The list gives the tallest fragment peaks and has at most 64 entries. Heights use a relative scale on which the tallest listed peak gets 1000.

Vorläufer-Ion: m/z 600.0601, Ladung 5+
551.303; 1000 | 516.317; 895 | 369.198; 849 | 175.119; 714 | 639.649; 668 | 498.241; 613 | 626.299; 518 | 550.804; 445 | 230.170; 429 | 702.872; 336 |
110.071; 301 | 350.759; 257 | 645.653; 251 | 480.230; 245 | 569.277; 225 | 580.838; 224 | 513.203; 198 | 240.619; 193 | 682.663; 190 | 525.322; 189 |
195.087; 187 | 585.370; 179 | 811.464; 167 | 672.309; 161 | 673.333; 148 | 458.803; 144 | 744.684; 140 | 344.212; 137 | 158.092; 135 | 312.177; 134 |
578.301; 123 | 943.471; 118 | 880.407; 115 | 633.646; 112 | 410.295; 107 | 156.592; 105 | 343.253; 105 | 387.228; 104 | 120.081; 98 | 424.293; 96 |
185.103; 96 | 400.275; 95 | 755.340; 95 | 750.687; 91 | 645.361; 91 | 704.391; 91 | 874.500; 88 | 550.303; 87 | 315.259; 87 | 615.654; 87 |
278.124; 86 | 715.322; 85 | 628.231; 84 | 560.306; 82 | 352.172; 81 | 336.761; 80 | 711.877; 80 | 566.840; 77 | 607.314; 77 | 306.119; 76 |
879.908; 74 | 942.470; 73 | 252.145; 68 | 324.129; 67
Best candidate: (tmt)-LK(tmt)FS(ph)DEEDGRDS(ph)DEEGAEGHR
ID confidence: confident
PTMs: a TMT 6/10/11-plex tag on the N-terminus, a TMT 6/10/11-plex tag on K2, phosphorylation on S4 and phosphorylation on S12 | Chemical formula: C111[13C]8H186N32[15N]2O52P2 | Precursor error: +0.1 ppm | Explained intensity: 55% | Backbone bonds with an ion: 10 of 20 | Residues the ladder does not order: S4-E14
Peak identities: 516.317 b5-H3PO4^2; 369.198 y3; 175.119 y1; 498.241 y4; 626.299 y6; 230.170 cleaved tag; 702.872 b8-H3PO4^2; 110.071 Imm-H; 350.759 b2^2; 480.230 y4-H2O; 569.277 y5; 580.838 b6-H3PO4^2; 240.619 y4-H2O^2; 195.087 internal-GH; 458.803 b4-H3PO4^2; 158.092 y1-NH3; 312.177 y2; 156.592 y2^2; 343.253 b1; 120.081 Imm-F; 424.293 b3^2; 185.103 y3^2; 755.340 y7; 645.361 b7-H3PO4^2; 315.259 a1; 352.172 y3-NH3; 306.119 internal-EGH-H2O; 324.129 internal-EGH

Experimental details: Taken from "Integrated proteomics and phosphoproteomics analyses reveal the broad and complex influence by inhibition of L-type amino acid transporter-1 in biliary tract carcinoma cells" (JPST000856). Species sampled: Homo sapiens. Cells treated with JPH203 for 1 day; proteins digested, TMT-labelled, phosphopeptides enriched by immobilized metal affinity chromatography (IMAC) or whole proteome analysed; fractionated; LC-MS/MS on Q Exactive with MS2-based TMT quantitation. Sample conditions: strain: KKU-213; material: biliary tract cancer cells; extract: IMAC phosphopeptide enrichment. Digestion protease: trypsin. Measurements were performed with Q Exactive as the instrument.